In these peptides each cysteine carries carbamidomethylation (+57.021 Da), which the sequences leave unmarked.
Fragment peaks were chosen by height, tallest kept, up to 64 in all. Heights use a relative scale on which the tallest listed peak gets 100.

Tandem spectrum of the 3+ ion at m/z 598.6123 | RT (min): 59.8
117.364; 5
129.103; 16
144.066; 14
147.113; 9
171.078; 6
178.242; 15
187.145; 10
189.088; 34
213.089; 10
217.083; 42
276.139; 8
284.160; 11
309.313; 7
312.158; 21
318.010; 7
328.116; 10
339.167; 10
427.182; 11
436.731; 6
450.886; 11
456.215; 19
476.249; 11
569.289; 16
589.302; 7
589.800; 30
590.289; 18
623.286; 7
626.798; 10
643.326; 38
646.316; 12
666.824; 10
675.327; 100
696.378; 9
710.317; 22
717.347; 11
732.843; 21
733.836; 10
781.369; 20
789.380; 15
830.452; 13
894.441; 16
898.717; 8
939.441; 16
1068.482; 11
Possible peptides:
1. DTLDPDDKLASM[Oxidation]QSNK: confident, 99%
Mods: oxidation on M12
Mass error: +0.1 ppm
Backbone bonds with an ion: 10 of 15
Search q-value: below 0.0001
Peaks accounted for:
147.113	y1
476.249	y4
623.286	y5
710.317	y6
894.441	y8
569.289	y10^2
626.798	y11^2
675.327	y12^2
732.843	y13^2
789.380	y14^2
217.083	b2
129.103	y1-H2O
646.316	y6-CH4SO
643.326	y12-CH4SO^2
312.158	b3-H2O
427.182	b4-H2O
189.088	a2
213.089	int(DP)
328.116	int(DPD)
456.215	int(PDDK)

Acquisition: Sampled organism(s): Caenorhabditis elegans. The sample: material: whole body; genotype: wild type; treatment: Pseudomonas lurida MYb11; time: 12 h post L4 (young adult); medium: peptone-free medium plates. Protein cleavage by trypsin. Tandem mass spectra were obtained on Orbitrap Fusion Lumos by means of HCD fragmentation.